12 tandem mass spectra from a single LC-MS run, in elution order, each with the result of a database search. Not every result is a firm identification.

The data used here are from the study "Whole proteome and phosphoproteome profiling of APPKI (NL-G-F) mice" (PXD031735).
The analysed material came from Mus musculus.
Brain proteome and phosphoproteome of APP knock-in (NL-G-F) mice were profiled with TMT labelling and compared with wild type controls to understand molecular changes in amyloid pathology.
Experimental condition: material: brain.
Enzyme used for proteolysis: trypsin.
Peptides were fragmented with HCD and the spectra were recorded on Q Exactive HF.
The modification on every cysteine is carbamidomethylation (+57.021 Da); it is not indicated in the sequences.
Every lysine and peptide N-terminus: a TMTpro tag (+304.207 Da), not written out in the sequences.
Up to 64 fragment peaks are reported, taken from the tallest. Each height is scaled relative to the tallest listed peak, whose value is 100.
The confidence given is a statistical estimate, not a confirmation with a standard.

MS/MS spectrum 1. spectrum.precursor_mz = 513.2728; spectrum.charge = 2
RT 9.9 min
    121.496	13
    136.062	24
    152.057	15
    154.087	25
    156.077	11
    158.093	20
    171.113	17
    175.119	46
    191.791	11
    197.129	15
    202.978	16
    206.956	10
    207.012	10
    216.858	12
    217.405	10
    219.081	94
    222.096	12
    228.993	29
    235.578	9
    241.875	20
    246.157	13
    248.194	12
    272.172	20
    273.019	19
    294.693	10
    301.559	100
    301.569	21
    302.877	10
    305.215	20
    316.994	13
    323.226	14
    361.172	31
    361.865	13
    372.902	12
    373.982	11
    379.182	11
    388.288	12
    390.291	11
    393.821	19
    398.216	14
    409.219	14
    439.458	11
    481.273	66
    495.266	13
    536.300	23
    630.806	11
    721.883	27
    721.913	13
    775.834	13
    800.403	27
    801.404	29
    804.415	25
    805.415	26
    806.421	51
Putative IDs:
1. SGSPM[Oxidation]AR [long shot]
Neutral mass: 1024.531 Da
Annotation: 158.09: y1-NH3, 175.12: y1, 246.16: y2, 305.22: intact tag, 481.27: parent-CH4SO(2+), 536.30: b3

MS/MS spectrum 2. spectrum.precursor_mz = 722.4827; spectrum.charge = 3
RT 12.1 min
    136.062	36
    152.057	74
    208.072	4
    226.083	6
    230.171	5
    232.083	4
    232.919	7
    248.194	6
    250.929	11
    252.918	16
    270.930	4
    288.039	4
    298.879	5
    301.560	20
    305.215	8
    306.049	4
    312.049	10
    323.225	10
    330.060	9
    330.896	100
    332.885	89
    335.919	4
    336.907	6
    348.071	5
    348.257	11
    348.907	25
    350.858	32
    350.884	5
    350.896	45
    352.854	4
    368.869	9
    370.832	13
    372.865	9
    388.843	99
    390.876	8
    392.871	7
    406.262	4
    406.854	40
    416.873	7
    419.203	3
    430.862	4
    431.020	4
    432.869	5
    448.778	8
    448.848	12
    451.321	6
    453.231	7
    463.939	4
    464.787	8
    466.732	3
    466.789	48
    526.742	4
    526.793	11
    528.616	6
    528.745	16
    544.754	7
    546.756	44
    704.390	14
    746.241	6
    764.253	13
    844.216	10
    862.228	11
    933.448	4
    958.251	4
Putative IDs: unassigned
Neutral mass: 2164.426 Da

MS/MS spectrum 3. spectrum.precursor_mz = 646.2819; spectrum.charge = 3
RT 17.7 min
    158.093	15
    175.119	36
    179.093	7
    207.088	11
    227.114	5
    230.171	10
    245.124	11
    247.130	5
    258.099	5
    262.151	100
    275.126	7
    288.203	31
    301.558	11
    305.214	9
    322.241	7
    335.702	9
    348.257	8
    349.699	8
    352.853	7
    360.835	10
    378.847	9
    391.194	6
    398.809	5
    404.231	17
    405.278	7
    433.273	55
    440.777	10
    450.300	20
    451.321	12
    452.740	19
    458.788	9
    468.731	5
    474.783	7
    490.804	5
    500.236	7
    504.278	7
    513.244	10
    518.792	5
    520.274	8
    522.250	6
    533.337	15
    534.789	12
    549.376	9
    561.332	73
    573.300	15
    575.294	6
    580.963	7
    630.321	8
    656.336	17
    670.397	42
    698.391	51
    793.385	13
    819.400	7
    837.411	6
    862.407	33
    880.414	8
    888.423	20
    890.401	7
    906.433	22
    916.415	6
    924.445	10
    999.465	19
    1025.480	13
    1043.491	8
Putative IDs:
1. QQHHS[Phospho]YTS[Phospho]LESR [very likely]
Neutral mass: 1935.824 Da; Residues the ladder does not order: H4-S8
Annotation: 158.09: y1-NH3, 175.12: y1, 245.12: y2-NH3, 247.13: int HH-CO, 262.15: y2, 275.13: int HH, 305.21: intact tag, 349.70: b3(2+), 391.19: y3, 405.28: a1, 433.27: b1, 452.74: b5-H3PO4(2+), 504.28: y4, 533.34: a2, 561.33: b2, 573.30: y5-H3PO4, 670.40: a3, 698.39: b3, 837.41: y7-H3PO4

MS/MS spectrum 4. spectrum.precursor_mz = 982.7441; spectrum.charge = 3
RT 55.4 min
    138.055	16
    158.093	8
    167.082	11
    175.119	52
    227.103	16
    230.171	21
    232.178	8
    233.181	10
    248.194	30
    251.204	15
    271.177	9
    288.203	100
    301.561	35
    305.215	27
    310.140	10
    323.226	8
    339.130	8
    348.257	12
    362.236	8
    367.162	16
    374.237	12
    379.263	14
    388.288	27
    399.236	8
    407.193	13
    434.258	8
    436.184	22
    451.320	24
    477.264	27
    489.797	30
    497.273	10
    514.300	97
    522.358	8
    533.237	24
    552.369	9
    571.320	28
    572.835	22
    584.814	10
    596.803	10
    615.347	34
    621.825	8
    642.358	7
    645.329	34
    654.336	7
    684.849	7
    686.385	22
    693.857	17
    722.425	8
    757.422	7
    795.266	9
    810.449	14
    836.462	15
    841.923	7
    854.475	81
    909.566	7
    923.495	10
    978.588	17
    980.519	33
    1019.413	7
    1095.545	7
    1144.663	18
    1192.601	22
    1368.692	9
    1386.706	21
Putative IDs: unknown
Neutral mass: 2945.210 Da

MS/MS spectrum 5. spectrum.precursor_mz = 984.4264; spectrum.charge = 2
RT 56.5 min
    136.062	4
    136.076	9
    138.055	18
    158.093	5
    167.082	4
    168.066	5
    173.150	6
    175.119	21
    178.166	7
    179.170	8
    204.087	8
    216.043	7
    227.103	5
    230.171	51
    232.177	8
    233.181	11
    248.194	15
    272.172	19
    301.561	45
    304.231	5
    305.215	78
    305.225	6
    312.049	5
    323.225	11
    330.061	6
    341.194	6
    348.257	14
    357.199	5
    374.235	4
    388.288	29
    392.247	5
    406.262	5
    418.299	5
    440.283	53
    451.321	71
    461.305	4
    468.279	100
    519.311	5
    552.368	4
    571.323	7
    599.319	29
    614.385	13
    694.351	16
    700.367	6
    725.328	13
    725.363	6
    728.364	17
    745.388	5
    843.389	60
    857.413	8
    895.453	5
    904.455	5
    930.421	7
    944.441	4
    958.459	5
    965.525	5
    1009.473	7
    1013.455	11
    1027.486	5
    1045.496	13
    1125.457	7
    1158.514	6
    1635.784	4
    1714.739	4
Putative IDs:
1. YMEDST[Phospho]YY[Phospho]K [long shot]
2. YMEDST[Phospho]Y[Phospho]YK [long shot]
3. YMEDS[Phospho]TYY[Phospho]K [long shot]
4. YMEDS[Phospho]TY[Phospho]YK [long shot]
Too few site-determining ions to place the modification firmly.
Neutral mass: 1966.838 Da
Annotation, taking the likeliest candidate: 136.08: immonium Y, 216.04: immonium Y(ph), 305.22: intact tag, 440.28: a1, 451.32: y1, 468.28: b1, 571.32: a2, 599.32: b2, 694.35: y2, 700.37: a3, 728.36: b3, 843.39: b4, 857.41: y3, 930.42: b5, 1013.46: b6-H3PO4, 1027.49: y5-H3PO4, 1125.46: y5

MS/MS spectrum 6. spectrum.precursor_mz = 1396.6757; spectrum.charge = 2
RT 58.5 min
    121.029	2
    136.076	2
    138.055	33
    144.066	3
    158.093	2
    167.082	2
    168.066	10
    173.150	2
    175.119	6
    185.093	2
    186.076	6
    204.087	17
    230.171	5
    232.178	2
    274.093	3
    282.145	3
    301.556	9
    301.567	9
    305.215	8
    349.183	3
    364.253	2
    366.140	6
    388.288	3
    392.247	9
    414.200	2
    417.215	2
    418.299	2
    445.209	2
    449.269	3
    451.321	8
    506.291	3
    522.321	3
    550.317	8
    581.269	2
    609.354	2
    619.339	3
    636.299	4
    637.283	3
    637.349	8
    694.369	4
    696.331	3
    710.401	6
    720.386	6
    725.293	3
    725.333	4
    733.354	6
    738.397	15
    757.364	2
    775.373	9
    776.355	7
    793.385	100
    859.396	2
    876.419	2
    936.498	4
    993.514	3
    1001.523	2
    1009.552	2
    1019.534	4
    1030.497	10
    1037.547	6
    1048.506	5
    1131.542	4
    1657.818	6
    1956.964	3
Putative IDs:
1. SGTSTPTTPGSTAIT[Phospho]PGTPPSYSSR [toss-up]
2. SGTSTPTTPGSTAITPGT[Phospho]PPSYSSR [long shot]
Too few site-determining ions to place the modification firmly.
Neutral mass: 2791.337 Da
Annotation, taking the likeliest candidate: 136.08: immonium Y, 158.09: y1-NH3, 167.08: int PS-H2O, 175.12: y1, 185.09: int PS, 282.15: int PPS, 305.22: intact tag, 349.18: y3, 364.25: a1, 366.14: int AIT[Phospho], 392.25: b1, 414.20: int PGSTA, 445.21: int PPSY, 449.27: b2, 522.32: a3, 550.32: b3, 581.27: y5-H2O, 609.35: a4, 619.34: b4-H2O, 637.35: b4, 696.33: y6, 710.40: a5, 720.39: b5-H2O, 738.40: b5, 775.37: y7-H2O, 776.36: y7-NH3, 793.39: y7, 876.42: y8-H2O, 936.50: b7, 1009.55: a8, 1019.53: b8-H2O, 1030.50: y10-H2O, 1037.55: b8, 1048.51: y10, 1131.54: y11-H3PO4, 1657.82: y17-H3PO4, 1956.96: y20-H3PO4

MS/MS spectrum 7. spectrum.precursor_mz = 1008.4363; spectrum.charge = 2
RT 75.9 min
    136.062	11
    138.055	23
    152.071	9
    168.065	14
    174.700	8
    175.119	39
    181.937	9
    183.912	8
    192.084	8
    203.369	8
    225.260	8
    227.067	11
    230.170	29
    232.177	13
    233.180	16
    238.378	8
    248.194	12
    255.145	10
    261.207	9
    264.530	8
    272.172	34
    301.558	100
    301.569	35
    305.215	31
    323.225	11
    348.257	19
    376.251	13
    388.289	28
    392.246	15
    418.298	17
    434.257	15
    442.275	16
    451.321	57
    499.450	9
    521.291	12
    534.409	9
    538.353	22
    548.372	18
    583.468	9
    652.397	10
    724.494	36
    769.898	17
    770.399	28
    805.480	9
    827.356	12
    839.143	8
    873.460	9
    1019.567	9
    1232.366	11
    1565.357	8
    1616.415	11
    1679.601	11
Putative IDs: no reliable match
Neutral mass: 2014.858 Da

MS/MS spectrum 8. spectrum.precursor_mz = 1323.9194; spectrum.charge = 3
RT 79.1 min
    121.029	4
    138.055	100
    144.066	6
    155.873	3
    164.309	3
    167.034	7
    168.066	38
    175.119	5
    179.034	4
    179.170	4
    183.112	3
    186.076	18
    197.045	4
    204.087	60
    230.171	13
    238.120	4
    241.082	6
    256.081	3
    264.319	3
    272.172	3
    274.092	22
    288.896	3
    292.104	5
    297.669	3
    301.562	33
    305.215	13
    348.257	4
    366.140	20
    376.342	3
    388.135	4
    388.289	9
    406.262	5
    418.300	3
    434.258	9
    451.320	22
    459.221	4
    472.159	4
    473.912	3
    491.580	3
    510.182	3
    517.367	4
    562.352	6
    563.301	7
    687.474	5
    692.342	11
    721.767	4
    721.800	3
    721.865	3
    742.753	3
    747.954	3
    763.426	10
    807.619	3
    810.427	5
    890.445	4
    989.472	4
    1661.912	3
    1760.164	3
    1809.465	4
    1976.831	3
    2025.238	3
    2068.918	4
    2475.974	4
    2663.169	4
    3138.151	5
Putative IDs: no peptide assigned
Neutral mass: 3968.736 Da

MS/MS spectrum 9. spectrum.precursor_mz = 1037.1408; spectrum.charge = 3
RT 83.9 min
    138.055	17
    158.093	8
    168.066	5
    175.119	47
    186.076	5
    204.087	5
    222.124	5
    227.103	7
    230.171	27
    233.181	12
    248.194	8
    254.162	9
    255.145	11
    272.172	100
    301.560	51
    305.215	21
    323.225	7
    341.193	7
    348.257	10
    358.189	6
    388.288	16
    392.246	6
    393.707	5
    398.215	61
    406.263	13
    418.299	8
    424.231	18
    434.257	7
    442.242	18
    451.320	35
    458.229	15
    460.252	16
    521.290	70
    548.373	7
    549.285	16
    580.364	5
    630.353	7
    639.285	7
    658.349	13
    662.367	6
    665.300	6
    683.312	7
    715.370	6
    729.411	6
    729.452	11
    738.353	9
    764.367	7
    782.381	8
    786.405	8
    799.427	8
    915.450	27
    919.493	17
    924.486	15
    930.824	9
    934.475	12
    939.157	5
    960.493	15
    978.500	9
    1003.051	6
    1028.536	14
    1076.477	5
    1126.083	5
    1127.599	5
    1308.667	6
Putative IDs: unidentified
Neutral mass: 3108.401 Da

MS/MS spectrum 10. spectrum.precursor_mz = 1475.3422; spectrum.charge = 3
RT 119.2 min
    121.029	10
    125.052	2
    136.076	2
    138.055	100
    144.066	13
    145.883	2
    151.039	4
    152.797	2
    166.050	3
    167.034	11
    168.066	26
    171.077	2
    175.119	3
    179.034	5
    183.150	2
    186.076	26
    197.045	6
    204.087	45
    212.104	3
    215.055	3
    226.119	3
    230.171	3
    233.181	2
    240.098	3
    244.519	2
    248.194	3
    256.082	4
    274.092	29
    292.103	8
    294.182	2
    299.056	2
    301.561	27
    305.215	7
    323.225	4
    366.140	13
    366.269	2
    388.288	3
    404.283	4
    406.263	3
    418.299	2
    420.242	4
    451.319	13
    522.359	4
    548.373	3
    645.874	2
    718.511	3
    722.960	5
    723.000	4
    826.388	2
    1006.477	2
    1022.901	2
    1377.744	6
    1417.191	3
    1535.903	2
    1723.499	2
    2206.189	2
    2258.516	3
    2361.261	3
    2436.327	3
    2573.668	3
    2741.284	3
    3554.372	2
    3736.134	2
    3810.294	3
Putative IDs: none found
Neutral mass: 4423.005 Da

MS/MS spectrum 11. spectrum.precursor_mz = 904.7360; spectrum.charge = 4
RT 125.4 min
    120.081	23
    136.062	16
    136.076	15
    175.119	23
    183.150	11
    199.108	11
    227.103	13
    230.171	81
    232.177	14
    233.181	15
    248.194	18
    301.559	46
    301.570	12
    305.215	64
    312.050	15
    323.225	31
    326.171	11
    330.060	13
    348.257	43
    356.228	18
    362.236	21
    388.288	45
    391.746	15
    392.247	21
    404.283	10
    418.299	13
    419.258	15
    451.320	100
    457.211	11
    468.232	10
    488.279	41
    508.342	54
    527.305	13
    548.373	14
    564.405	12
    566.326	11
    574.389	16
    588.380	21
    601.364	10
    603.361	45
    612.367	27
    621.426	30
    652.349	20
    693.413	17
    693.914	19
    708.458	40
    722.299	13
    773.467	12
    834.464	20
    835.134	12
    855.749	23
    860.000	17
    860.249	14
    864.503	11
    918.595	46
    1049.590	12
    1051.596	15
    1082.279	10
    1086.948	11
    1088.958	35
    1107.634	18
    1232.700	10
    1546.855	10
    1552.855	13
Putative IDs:
1. AVVHAVDGIAENGIQPLS[Phospho]SSEVDELIHK [long shot]
2. AVVHAVDGIAENGIQPLSS[Phospho]SEVDELIHK [long shot]
3. AVVHAVDGIAENGIQPLSSS[Phospho]EVDELIHK [long shot]
Too few site-determining ions to place the modification firmly.
Neutral mass: 3614.915 Da
Annotation, taking the likeliest candidate: 305.22: intact tag, 348.26: a1, 356.23: b4(2+), 391.75: b5(2+), 451.32: y1, 527.31: b8(2+), 574.39: b3, 588.38: y2

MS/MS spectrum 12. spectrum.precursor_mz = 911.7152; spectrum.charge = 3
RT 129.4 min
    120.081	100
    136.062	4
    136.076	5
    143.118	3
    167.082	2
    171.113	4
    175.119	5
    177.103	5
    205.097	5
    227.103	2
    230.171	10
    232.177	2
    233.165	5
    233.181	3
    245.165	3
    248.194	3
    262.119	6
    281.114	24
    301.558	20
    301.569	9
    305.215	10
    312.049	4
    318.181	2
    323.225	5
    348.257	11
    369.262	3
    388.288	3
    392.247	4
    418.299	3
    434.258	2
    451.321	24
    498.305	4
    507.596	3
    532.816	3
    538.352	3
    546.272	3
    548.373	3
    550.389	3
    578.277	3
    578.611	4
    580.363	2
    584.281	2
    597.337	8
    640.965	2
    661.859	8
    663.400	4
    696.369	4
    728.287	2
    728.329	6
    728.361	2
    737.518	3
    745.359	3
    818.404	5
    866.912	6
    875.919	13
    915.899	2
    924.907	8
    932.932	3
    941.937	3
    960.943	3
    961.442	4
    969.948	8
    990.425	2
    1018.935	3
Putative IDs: no peptide assigned
Neutral mass: 2732.124 Da